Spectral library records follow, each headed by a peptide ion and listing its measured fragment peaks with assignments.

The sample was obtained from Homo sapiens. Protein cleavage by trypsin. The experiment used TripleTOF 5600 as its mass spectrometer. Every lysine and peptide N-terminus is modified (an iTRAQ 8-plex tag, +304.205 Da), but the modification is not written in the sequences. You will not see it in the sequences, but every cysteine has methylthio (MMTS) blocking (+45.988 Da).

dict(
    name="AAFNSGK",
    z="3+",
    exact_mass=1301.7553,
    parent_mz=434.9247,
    ms2=[(795.4268,11,"b5"),(708.3970,154,"b4"),(692.3918,20),(692.3845,59,"y4-NH3"),(691.4053,20,"y4-H2O"),(646.3830,23),(646.3805,15),(611.3817,28),(605.3529,26),(595.3680,181,"y3"),(594.3535,203,"b3"),(593.3563,12),(577.3669,18),(566.3570,104,"a3"),(508.3380,236,"y2"),(503.2639,11),(451.3159,264,"y1"),(451.3134,12),(450.3155,15),(447.2859,804,"b2"),(446.2854,50),(419.2884,136,"a2"),(388.2834,15),(376.2480,999,"b1"),(375.2934,14),(375.2480,63),(361.1518,15),(348.2523,78,"a1"),(346.2057,15,"y4-H2O^2+"),(333.1563,14,"int(AFN)"),(332.1243,17),(331.1431,11),(329.1789,10),(305.2100,141,"intact tag"),(304.2255,78),(304.1289,12),(303.1921,10),(301.1440,10),(290.1532,20),(288.1461,13),(262.1198,73,"int(FN)"),(245.0928,16),(223.2010,39),(221.1940,85),(219.1934,135),(219.1155,18),(217.0982,22),(215.1199,13),(214.0829,11),(213.1116,11),(205.1903,85),(203.1838,131),(202.0825,42,"int(NS)"),(201.1827,260),(191.1183,44),(188.1104,16),(187.1260,15),(185.0538,12),(184.0710,14,"int(NS-H2O)"),(174.0877,22,"int(NS-CO)"),(170.1003,14),(168.0918,11),(165.1193,16),(163.1124,22),(161.1104,19),(159.1039,29),(157.0978,16),(157.0606,47),(156.0774,11),(153.1076,64),(149.1166,48),(147.1099,96),(145.1049,98),(145.0602,18,"int(SG)"),(143.1039,96),(141.0948,111),(140.0336,11),(139.0866,39),(139.0507,12),(130.0864,22),(129.1035,19),(129.0666,11),(127.0506,14,"int(SG-H2O)"),(103.0541,44)]
)
Certainty: 0.99

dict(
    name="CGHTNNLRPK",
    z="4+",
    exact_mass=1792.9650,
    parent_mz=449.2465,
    ms2=[(1793.9547,160,"precursor"),(1775.9534,103),(1146.6979,195,"y7"),(1045.6346,84,"y6"),(1002.5982,23),(971.6034,45),(896.1037,25),(842.4913,82),(824.4707,31),(749.3226,25,"b4"),(741.4571,67),(714.3971,41),(695.3893,28),(687.4615,25),(648.2817,78,"b3"),(620.3084,37),(600.3439,25),(599.3300,30),(580.3499,39),(562.3484,26),(548.3675,273,"y2"),(511.2248,659,"b2"),(510.2217,23),(498.2872,38),(485.3020,26),(483.2356,83,"a2"),(481.2415,23),(468.2721,86),(466.3002,30,"y5^2+"),(461.3044,46),(454.2044,190,"b1"),(451.3139,336,"y1"),(440.2791,28),(437.2350,37),(433.2700,30),(431.2503,145),(426.2118,47,"a1"),(388.2823,38),(374.2300,335),(373.2292,27),(363.7119,28),(345.0074,27),(330.1320,32),(323.2156,28),(310.6429,81),(305.2043,149),(305.1912,221),(304.2213,53),(303.1883,29),(253.1579,48),(244.1585,30),(229.0857,50),(223.1920,36),(221.1847,35),(219.1844,188),(217.0685,25),(216.0932,54),(215.1114,25),(205.1820,72),(203.1754,141),(201.1738,510),(201.0878,44),(200.1330,25),(199.0651,25),(195.0793,50),(194.1013,27),(193.1021,25),(188.1413,50),(188.1031,26),(187.1160,23),(181.0499,33),(178.0510,28),(170.0876,25),(167.0827,90),(166.0859,26),(165.1065,67),(163.0994,77),(161.1028,89),(160.0783,28),(159.0927,52),(158.0732,53),(157.0904,37),(149.1070,35),(147.0992,137),(145.0953,219),(144.0897,32),(143.0921,185),(141.0854,151),(140.0782,25),(139.0779,55),(136.0666,130),(132.0601,27),(130.0509,29),(129.0903,32),(122.0616,25),(112.0785,48),(110.0621,999),(102.0770,30),(102.0457,35),(101.0821,27)]
)
Certainty: 0.99

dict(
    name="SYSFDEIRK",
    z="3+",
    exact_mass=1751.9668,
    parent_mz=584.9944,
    ms2=[(1752.9698,999,"precursor"),(1607.8466,88),(1606.8390,33),(1591.8625,32),(1590.8368,97),(1448.7939,135),(1448.7834,372),(1430.7527,37),(1320.6598,140),(1306.6532,50),(1302.5791,33),(1286.6227,37),(1230.5596,39),(1198.6777,33,"y7"),(1198.6646,42),(1145.5441,45),(1126.5470,33),(1034.4637,33),(1033.5029,100),(1016.4627,134),(904.4296,211,"b5"),(849.5550,66),(849.5467,133,"y4"),(766.3765,63),(724.4039,39),(720.4966,39,"y3"),(707.3900,39),(705.4474,39),(642.3443,107,"b3"),(637.3434,33),(624.3188,107,"b3-H2O"),(590.3726,72),(570.3238,33),(555.3011,82,"b2"),(546.3419,39),(545.3297,44),(537.2961,50,"b2-H2O"),(532.3122,33),(528.3156,39),(527.3241,61),(509.3058,33),(496.2594,39),(479.1815,33),(452.3340,61),(451.3144,323,"y1"),(442.2732,40),(440.2849,105),(417.2527,116),(416.2920,84),(392.2446,223,"b1"),(374.2360,150),(372.2070,64),(362.2305,99),(361.2505,33),(360.7577,215,"y3^2+"),(350.1402,47),(323.2226,93),(323.1879,72),(307.1259,39),(305.2106,135,"intact tag"),(304.2213,72),(291.2052,45),(290.1837,39),(288.2089,94),(287.2005,39),(263.1039,43),(253.1637,50),(245.0791,69),(235.1054,45),(223.2015,72),(223.1085,155),(221.1921,124),(219.1920,316),(215.1424,67),(207.1104,50),(205.1929,149),(203.1832,257),(201.1840,821),(188.1458,39),(188.0822,39),(175.1199,122),(165.1196,100),(163.1111,187),(161.1116,191),(160.0846,45),(159.1053,155),(158.0867,89),(157.0978,111),(147.1107,200),(145.1062,329),(143.1023,311),(141.0961,116),(139.0856,88),(136.0762,148,"imm(Y)"),(132.0695,83),(130.0776,61),(128.0617,44),(112.0894,50),(110.0741,164),(102.0529,83)]
)
Certainty: 0.99

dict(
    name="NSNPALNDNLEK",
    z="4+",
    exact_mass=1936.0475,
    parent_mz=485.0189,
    ms2=[(1130.5698,27,"b8"),(1002.5329,15),(943.5220,15),(922.5306,29,"y5"),(912.4494,23),(905.5323,23),(902.5356,31),(901.5003,62,"b6"),(894.4292,24),(884.4713,40,"b6-NH3"),(873.5392,23),(825.4039,62),(822.4695,25),(789.4431,54),(789.3922,54),(788.4218,186,"b5"),(771.3994,132),(771.3937,132,"b5-NH3"),(760.4189,62,"a5"),(759.4036,46),(717.3852,54,"b4"),(693.4303,57),(679.3621,85),(678.3325,217),(665.3941,46),(662.3132,39),(626.3652,62),(625.2936,77,"int(PALNDN)"),(620.3306,657,"b3"),(619.3337,85),(612.3232,110),(609.3365,46),(608.2623,59),(603.2867,47),(602.3184,100,"b3-H2O"),(598.3409,69),(594.3151,155),(580.3516,453,"y2"),(579.3254,46),(577.2961,208),(575.3061,59),(562.3460,236,"y2-H2O"),(558.2922,26),(557.3025,47),(557.2792,94),(525.2833,85),(511.2616,82),(506.2879,103,"b2"),(497.2993,51),(488.2700,178,"b2-H2O"),(478.2892,69,"a2"),(476.2410,127),(457.2087,85),(451.3137,999,"y1"),(436.2532,57),(434.2585,56),(419.2511,474,"b1"),(388.2487,41),(362.2299,196),(351.2086,54),(344.1709,57),(344.1220,52,"int(NDN)"),(343.1649,46),(327.0939,46),(322.2369,46),(305.2079,443),(304.2304,69),(304.1604,54),(299.1504,65),(298.1609,55),(282.1859,119),(269.1216,74),(249.0898,54),(233.1273,46),(230.0790,100),(228.1357,85),(223.2009,85),(221.1945,193),(219.1901,302),(215.1176,78),(207.1118,68),(205.1904,168),(203.1853,361),(202.0845,180),(201.1821,475),(185.0880,68),(175.1196,250),(169.0967,249),(165.1131,54),(163.1081,60),(159.1007,77),(158.0947,62),(157.0983,85),(147.1091,156),(145.1041,155),(143.1025,218),(141.0989,289),(139.0865,77),(136.0765,139),(129.1008,77)]
)
Certainty: 0.99